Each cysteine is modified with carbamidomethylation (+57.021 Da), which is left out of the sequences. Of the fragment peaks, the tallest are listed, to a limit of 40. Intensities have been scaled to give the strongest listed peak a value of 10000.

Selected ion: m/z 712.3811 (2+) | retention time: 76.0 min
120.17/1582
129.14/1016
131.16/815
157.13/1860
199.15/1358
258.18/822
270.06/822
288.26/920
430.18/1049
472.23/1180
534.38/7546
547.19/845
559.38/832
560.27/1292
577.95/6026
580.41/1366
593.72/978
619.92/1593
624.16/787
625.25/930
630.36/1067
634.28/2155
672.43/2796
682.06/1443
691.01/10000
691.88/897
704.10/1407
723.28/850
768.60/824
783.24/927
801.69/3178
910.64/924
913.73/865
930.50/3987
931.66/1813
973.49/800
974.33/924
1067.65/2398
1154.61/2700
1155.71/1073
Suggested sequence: (carb)-LLSHEELEAALR
Estimated confidence: probable, 85%
Calculated mass: 1422.7467 Da
Mass error: +0.7 ppm
Matched intensity: 54%
Cleavages seen: 9 of 11
Residues the ladder does not order: L11-R12
Fragment assignments:
129.14	a_1
157.13	b_1
270.06	b_2
288.26	y_2
430.18	y_4
534.38	y_9^2
559.38	y_5
577.95	y_10^2
634.28	y_11^2
672.43	y_6
801.69	y_7
930.50	y_8
931.66	y_8 iso1
1067.65	y_9
1154.61	y_10
1155.71	y_10 iso1

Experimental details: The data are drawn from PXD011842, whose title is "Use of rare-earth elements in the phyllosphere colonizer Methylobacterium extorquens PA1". Sample origin: Methylorubrum extorquens PA1. Sample details: strain: PA1; material: bacterial cells. Enzyme: trypsin. Precursors were fragmented using HCD; instrument: Orbitrap Fusion. Expect fragment mass errors of up to 0.5 m/z.